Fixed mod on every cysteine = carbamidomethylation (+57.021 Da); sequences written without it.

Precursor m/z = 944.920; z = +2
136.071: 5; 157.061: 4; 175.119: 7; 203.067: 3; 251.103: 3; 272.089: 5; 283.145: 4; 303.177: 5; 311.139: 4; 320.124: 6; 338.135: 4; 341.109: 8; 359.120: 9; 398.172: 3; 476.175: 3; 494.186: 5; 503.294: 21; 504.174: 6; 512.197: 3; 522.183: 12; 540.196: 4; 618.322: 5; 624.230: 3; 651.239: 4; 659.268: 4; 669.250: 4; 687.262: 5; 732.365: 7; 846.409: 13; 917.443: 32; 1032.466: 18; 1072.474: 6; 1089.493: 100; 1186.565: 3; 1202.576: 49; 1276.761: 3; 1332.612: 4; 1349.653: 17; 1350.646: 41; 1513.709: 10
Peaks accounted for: y1 175.119, y2 303.177, y4 503.294, y5 618.322, y6 732.365, y7 846.409, y8 917.443, y9 1032.466, y10 1089.493, y11 1202.576, y12 1349.653, b2 203.067, b5 540.196, b6 687.262, y10-NH3 1072.474, y12-NH3 1332.612, b3-H2O 272.089, b4-H2O 359.120, b5-H2O 522.183, b6-H2O 669.250, a5 512.197, a6 659.268, SY internal 251.103, YF-CO internal 283.145, YF internal 311.139, SSY-H2O internal 320.124, SSY internal 338.135, SYF internal 398.172
Proposed peptides:
- N[Deamidated]SSSYFLGDANNDSLQR - very high
Intensity explained: 79%
Backbone bonds with an ion: 12 of 16
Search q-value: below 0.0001
From protein: threonine--tRNA ligase (SMACR_03505, A0A8S8ZFC1)
Position in protein: 279-295
Organism: Sordaria macrospora
Precursor neutral mass: 1887.825 Da

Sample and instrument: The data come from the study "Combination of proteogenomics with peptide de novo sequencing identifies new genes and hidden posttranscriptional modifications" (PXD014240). The sample was obtained from Sordaria macrospora. Experimental condition: strain: R19027 (wild type); genotype: wild type; genome: PRJNA391581; material: mycelium; time: 7 days; medium: BMM liquid medium; method: trypsin digestion, pH 8. The proteins underwent trypsin digestion.